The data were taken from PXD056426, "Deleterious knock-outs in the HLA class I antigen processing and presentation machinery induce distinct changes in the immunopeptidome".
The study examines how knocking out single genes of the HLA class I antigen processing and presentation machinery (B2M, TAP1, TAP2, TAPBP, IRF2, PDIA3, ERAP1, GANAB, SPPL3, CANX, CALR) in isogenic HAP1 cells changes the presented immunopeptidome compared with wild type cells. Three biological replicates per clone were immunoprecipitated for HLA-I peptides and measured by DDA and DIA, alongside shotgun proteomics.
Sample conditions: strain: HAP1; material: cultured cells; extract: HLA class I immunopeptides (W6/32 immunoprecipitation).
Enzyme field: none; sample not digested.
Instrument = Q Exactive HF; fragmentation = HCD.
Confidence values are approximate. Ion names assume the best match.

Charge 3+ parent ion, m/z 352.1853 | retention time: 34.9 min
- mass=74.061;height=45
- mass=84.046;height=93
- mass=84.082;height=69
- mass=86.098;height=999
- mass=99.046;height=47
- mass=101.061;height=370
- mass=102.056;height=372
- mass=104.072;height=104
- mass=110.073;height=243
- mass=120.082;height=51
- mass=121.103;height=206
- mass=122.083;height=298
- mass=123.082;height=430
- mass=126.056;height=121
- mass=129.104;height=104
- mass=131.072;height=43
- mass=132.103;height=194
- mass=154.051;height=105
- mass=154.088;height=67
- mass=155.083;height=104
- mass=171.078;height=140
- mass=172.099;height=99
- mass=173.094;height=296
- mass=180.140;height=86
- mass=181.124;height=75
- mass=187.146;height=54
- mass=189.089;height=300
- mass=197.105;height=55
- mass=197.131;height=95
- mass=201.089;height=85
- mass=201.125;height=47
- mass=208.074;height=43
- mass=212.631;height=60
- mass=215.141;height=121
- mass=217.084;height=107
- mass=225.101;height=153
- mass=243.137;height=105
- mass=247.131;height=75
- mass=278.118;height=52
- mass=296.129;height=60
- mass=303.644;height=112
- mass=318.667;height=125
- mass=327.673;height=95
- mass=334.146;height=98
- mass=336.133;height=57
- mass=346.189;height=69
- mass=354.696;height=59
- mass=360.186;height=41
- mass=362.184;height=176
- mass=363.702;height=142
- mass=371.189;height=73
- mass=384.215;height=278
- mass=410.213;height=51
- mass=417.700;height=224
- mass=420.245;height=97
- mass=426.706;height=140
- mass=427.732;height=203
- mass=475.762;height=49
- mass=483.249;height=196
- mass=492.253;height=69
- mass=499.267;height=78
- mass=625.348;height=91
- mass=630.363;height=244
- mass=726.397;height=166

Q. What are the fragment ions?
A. 84.046 (Imm-E-H2O) | 86.098 (Imm-L/I) | 102.056 (Imm-E) | 110.073 (Imm-H) | 132.103 (y1) | 173.094 (a2) | 201.089 (b2) | 247.131 (y2) | 384.215 (y6++) | 427.732 (y7++) | 483.249 (y8-H2O++) | 492.253 (y8++) | 499.267 (internal-NRID) | 630.363 (y5)

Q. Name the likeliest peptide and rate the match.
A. AESHNRIDL (99%)

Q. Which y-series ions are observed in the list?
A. y1, y2, y5, y6, y7 and y8.

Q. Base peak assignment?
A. At m/z 86.098: Imm-L/I, corresponding to the immonium ion of leucine or isoleucine.

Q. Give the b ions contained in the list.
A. b2.